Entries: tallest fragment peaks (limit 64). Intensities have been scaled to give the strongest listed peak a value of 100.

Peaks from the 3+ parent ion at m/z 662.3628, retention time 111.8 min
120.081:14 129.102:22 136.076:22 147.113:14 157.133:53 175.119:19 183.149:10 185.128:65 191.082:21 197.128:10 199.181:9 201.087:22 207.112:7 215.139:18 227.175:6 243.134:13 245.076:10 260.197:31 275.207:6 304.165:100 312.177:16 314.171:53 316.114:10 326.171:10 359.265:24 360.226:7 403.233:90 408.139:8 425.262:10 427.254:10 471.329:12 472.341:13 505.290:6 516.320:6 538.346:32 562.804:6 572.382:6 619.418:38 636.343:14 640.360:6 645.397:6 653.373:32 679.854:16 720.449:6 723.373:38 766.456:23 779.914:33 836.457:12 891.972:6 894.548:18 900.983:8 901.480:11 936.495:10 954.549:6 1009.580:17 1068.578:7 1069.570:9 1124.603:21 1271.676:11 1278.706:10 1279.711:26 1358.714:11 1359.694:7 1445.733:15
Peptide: IAEILSSFDDKIDLLHR (high, 99%)
Modified residues: none
Mass error: +1.8 ppm
Bonds covered: 16 of 16
From protein: Type I restriction modification DNA specificity domain protein (HCBAA847_2280, A0AAI8QI51)
Position in protein: 174-190
Protein's organism: Helicobacter cinaedi
Neutral mass: 1984.067 Da
Peak assignments: 185.128 is b2 | 157.133 is a2 | 314.171 is b3 | 723.373 is y12++ | 779.914 is y13++ | 653.373 is y5 | 538.346 is y4 | 766.456 is y6 | 201.087 is AE internal | 1124.603 is y9 | 175.119 is y1 | 215.139 is EI-CO internal | 894.548 is y7 | 1009.580 is y8 | 312.177 is y2 | 679.854 is y11++ | 1445.733 is y12 | 636.343 is y10++ | 120.081 is imm. F | 243.134 is EI internal | 836.457 is y14++ | 901.480 is y15++ iso1 | 1358.714 is y11 | 1271.676 is y10 | 427.254 is b4 | 936.495 is y16++ | 425.262 is y3 | 199.181 is IL-CO internal | 900.983 is y15++ | 562.804 is y9++ | 227.175 is IL internal | 891.972 is y15-H2O++ | 505.290 is y8++

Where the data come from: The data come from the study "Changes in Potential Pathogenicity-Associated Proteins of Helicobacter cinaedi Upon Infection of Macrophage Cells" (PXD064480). The sample derives from Helicobacter cinaedi CCUG 18818 = ATCC BAA-847. Experimental condition: strain: ATCC BAA-847. Proteolysis was carried out with trypsin. The peptides were measured on Q Exactive HF.